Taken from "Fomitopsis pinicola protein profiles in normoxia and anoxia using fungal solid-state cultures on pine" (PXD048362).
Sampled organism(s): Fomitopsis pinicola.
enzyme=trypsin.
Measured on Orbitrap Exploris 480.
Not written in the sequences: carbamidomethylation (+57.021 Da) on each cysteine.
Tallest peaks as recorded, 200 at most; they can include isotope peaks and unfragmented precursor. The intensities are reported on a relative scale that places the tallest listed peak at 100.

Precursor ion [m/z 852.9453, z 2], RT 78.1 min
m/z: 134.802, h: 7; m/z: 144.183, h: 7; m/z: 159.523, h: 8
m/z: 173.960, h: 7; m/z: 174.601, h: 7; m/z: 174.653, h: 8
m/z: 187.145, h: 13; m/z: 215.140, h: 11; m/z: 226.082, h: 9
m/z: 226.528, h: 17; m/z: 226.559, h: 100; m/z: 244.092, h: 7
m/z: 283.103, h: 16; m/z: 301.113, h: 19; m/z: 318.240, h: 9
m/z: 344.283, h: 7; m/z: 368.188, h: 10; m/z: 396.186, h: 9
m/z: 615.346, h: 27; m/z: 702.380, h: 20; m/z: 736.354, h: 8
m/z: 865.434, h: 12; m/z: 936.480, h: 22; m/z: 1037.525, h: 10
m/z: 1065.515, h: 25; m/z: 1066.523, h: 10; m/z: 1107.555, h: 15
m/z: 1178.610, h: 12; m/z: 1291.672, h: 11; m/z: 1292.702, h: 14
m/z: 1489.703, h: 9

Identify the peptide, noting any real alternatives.
ENGLLLEAYSPLGSNK - very strong, 99%

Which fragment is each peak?
615.346 y6+, 702.380 y7+, 865.434 y8+, 936.480 y9+, 1065.515 y10+, 1178.610 y11+, 1291.672 y12+, 244.092 b2+, 301.113 b3+, 226.082 b2-H2O+, 283.103 b3-H2O+, 396.186 b4-H2O+, 1066.523 y10+ M+1

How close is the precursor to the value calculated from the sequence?
With a calculated m/z of 852.9438, the error comes to +1.8 ppm.

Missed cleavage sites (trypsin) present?
Missed sites: 0.